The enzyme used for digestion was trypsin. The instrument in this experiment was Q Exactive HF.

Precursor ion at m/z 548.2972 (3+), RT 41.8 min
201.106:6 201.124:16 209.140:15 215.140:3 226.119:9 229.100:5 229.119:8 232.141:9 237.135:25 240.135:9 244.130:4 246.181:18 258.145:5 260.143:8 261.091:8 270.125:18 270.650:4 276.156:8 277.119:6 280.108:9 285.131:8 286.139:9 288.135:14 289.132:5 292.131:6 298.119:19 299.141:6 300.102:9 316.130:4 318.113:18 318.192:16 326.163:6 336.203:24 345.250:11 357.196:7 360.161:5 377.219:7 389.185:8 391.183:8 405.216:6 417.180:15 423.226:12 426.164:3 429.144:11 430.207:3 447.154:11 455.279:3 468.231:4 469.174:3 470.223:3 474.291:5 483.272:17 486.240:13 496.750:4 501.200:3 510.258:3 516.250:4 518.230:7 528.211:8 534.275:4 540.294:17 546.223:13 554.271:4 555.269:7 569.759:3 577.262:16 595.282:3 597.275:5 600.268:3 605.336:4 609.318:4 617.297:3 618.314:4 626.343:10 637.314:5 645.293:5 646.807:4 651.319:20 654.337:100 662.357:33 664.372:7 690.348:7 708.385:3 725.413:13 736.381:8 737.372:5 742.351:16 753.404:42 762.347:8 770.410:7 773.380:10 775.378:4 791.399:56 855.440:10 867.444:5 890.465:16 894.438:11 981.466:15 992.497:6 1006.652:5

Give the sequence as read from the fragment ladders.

A precursor at m/z 548.2972 with charge 3+ means a neutral mass of 1641.870 Da.

y ions: C-terminus first, starting mass water plus a proton (19.018):
y2 246.181: +227.163 = a mass that would fit K + V
y3 345.250: +99.069 = V
y4 474.291: +129.041 = E
y5 605.336: +131.045 = M
y6 662.357: +57.021 = G
y7 791.399: +129.042 = E
y8 890.465: +99.066 = V
Delta (MH+ - last y): 752.41 = an unread stretch

b series read N-terminus first; origin at a proton (1.007):
b2 237.135: +236.128 = a mass that would fit H + V
b3 336.203: +99.068 = V
b4 483.272: +147.069 = F
b5 540.294: +57.022 = G
b6 654.337: +114.043 = N
b7 753.404: +99.067 = V

Putting the steps together: <gap 236.128>VFGNVVEGMEV<gap 227.163>. This is not a full sequence.

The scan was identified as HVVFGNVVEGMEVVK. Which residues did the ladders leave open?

236.128 Da is HV, whose residues add up to 236.127.
227.163 Da is VK, whose residues add up to 227.163.
Peptide mass: 1641.855 Da (calculated).

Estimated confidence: strong, 90%
Fragment ions: b6 (654.337); y7 (791.399); b7 (753.404); y6 (662.357); b2 (237.135); b3 (336.203); y2 (246.181); internal-EGM (318.113); b4 (483.272); b5 (540.294); internal-VE-CO (201.124); b3-H2O (318.192); y8 (890.465); a2 (209.140); internal-VEGM (417.180); a7 (725.413); y3 (345.250); internal-EGME (447.154); y7-H2O (773.380); a6 (626.343); internal-EGM-H2O (300.102); internal-VEG (286.139); internal-ME (261.091); internal-VE (229.119); b7-NH3 (736.381); b13-H2O++ (690.348); b6-NH3 (637.314); y4 (474.291); internal-MEV (360.161); y5 (605.336); b5++ (270.650); a4 (455.279)